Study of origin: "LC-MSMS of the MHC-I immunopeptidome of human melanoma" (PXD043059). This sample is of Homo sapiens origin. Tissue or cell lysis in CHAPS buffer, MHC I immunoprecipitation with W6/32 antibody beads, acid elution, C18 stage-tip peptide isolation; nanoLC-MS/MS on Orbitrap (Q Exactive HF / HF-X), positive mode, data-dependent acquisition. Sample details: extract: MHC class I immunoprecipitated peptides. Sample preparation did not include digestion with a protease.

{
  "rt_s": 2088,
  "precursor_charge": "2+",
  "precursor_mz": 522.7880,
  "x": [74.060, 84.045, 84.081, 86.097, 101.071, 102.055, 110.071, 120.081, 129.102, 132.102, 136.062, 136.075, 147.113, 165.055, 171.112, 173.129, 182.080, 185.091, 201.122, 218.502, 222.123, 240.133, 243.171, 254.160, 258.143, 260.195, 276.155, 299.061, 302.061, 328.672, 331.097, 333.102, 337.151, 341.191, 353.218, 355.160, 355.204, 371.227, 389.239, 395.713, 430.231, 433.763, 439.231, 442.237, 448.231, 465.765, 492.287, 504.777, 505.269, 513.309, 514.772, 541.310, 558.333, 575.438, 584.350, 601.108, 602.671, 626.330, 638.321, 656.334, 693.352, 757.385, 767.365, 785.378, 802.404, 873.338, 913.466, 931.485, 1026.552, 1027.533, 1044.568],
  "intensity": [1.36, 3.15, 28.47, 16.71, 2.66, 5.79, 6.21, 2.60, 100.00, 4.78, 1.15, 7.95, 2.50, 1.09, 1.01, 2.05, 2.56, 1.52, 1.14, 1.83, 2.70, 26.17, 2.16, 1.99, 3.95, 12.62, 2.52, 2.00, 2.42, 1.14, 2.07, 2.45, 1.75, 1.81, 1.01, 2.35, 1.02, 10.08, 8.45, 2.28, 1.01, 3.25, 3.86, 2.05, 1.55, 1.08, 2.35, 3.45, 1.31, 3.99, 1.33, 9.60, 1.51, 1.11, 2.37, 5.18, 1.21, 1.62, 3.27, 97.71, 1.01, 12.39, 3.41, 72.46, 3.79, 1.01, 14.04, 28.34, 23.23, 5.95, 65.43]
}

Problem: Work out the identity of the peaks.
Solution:
y1 132.10
y2 260.20
y3 389.24
b2 185.09
b3 341.19
b4 442.24
b5 541.31
b6 656.33
b6^2+ 328.67
b7 785.38
b8 913.47
y2-17 243.17
y3-18 371.23
b6-18 638.32
b7-18 767.37
b8-18^2+ 448.23
a5 513.31
a7 757.39
prec 1044.57
imm. T 74.06
imm. E-18 84.05
imm. K-17 84.08
imm. L/I 86.10
imm. E 102.06

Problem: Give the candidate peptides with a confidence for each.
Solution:
1. SPRTVDEKL (firm)

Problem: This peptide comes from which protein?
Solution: KAT8 regulatory NSL complex subunit 1-like protein (KANSL1L, A0AUZ9), residues 32 to 40.

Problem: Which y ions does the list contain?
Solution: y1, y2 and y3.